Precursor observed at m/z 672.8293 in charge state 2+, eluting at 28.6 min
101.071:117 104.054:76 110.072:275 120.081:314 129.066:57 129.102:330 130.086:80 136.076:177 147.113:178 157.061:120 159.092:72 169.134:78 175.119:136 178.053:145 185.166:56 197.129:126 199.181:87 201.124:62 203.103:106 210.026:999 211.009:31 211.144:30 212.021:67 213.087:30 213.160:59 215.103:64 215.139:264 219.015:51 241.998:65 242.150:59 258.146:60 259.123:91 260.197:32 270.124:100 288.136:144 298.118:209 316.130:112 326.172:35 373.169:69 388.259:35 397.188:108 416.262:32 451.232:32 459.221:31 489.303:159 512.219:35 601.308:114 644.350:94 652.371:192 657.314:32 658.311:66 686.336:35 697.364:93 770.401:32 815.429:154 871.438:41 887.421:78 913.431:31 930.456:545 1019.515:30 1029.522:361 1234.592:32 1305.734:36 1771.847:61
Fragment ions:
147.113 → y1
260.197 → y2
388.259 → y3
489.303 → y4
652.371 → y5
815.429 → y6
930.456 → y7
1029.522 → y8
316.130 → b2
129.102 → y1-H2O
130.086 → y1-NH3
913.431 → y7-NH3
298.118 → b2-H2O
397.188 → b3-H2O
512.219 → b4-H2O
288.136 → a2
101.071 → Imm-Q
136.076 → Imm-Y
159.092 → Imm-W
Call: EWVDYYTQLK
Confidence: secure, 99%
Other possibilities: none
Formula: C64H89N13O19 | Calculated mass: 1343.6398 Da | Mass error: +3.2 ppm | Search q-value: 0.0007 | Protein: NAD-dependent epimerase/dehydratase domain-containing protein (ACA1_208450, L8GYD3) | Protein positions: 348-357 | Species: Acanthamoeba castellanii | Observed mass: 1343.644 Da | Order taken from the database: E1-W2

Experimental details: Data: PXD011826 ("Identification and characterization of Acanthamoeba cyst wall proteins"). The sample under study is from Acanthamoeba castellanii str. Neff. Sample conditions: strain: Neff; material: purified mature cyst walls. The protein sample was treated with trypsin for digestion.